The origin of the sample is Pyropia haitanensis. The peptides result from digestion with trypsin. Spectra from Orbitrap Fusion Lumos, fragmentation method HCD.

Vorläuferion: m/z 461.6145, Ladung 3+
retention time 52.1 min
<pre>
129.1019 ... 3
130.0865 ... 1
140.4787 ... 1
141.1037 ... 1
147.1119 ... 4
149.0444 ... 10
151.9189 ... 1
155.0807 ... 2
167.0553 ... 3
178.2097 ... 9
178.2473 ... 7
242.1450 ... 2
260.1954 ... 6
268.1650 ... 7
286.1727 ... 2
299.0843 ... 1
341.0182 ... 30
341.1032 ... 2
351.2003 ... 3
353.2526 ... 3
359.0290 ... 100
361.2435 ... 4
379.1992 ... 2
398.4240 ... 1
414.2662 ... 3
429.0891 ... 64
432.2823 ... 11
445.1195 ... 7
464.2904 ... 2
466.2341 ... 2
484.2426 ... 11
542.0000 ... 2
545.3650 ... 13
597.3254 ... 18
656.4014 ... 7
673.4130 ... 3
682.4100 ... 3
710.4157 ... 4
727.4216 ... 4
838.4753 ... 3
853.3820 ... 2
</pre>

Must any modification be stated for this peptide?
No.

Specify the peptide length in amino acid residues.
A total of 13 residues.

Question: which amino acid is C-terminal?
Lysine, K.

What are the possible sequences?
IPGLTDLQIATLK
Probability: 99%

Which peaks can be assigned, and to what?
129.10 y1-18, 130.09 y1-17, 147.11 y1, 260.20 y2, 268.17 b3, 361.24 y3, 414.27 y4-18, 432.28 y4, 464.29 b5-18, 484.24 int. PGLTD, 545.37 y5, 597.33 b6, 656.40 y6-17, 673.41 y6, 682.41 a7, 710.42 b7, 838.48 b8

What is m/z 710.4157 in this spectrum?
mz=710.4157; ion=b7; description=the first 7 residues (IPGLTDL), charge 1+